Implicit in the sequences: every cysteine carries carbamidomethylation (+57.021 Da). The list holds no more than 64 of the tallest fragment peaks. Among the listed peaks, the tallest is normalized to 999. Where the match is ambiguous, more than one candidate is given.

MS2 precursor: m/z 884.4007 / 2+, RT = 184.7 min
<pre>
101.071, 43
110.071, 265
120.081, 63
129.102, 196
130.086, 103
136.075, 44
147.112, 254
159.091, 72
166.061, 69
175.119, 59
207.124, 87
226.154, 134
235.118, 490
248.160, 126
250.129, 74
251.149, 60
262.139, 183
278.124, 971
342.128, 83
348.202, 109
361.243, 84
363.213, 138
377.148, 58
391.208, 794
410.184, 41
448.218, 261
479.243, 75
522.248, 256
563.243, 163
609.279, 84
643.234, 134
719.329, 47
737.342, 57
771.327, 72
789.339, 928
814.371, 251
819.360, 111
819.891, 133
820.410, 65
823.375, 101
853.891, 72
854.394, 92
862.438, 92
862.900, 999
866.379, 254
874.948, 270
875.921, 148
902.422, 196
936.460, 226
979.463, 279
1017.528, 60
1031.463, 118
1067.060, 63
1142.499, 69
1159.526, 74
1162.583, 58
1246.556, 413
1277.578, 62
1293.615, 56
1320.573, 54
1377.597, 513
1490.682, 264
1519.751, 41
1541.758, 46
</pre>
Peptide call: [Carbamyl]-PHLMSQELPEDWDK, very strong, 99%
Chemical formula: C77H114N20O26S
Monoisotopic mass: 1766.7934 Da
Precursor mass error: -3.7 ppm
Intensity explained: 65%
Cleavages seen: 12 of 13
From protein: Protein disulfide-isomerase (P4HB, P07237)
Position in protein: 353-366
Matched peaks:
<pre>
101.071, 43 (imm(Q))
110.071, 265 (imm(H))
120.081, 63 (n/a)
129.102, 196 (y1-H2O)
130.086, 103 (y1-NH3)
136.075, 44 (n/a)
147.112, 254 (y1)
159.091, 72 (imm(W))
166.061, 69 (n/a)
175.119, 59 (n/a)
207.124, 87 (n/a)
226.154, 134 (n/a)
235.118, 490 (n/a)
248.160, 126 (n/a)
250.129, 74 (a2)
251.149, 60 (HL internal)
262.139, 183 (y2)
278.124, 971 (b2)
342.128, 83 (PED internal)
348.202, 109 (n/a)
361.243, 84 (n/a)
363.213, 138 (a3)
377.148, 58 (n/a)
391.208, 794 (b3)
410.184, 41 (n/a)
448.218, 261 (y3)
479.243, 75 (n/a)
522.248, 256 (b4)
563.243, 163 (y4)
609.279, 84 (b5)
643.234, 134 (PEDWD internal)
719.329, 47 (b6-H2O)
737.342, 57 (b6)
771.327, 72 (y6-H2O)
789.339, 928 (y6)
814.371, 251 (y13++)
819.360, 111 (n/a)
819.891, 133 (n/a)
820.410, 65 (n/a)
823.375, 101 (n/a)
853.891, 72 (n/a)
854.394, 92 (n/a)
862.438, 92 (n/a)
862.900, 999 (n/a)
866.379, 254 (b7)
874.948, 270 (n/a)
875.921, 148 (n/a)
902.422, 196 (y7)
936.460, 226 (n/a)
979.463, 279 (b8)
1017.528, 60 (n/a)
1031.463, 118 (y8)
1067.060, 63 (n/a)
1142.499, 69 (y9-NH3)
1159.526, 74 (y9)
1162.583, 58 (n/a)
1246.556, 413 (y10)
1277.578, 62 (n/a)
1293.615, 56 (n/a)
1320.573, 54 (n/a)
1377.597, 513 (y11)
1490.682, 264 (y12)
1519.751, 41 (n/a)
1541.758, 46 (n/a)
</pre>

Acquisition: Sample origin: Homo sapiens. The sample: material: cell line; strain: 59M. The proteins underwent trypsin digestion. The fragments were produced by HCD.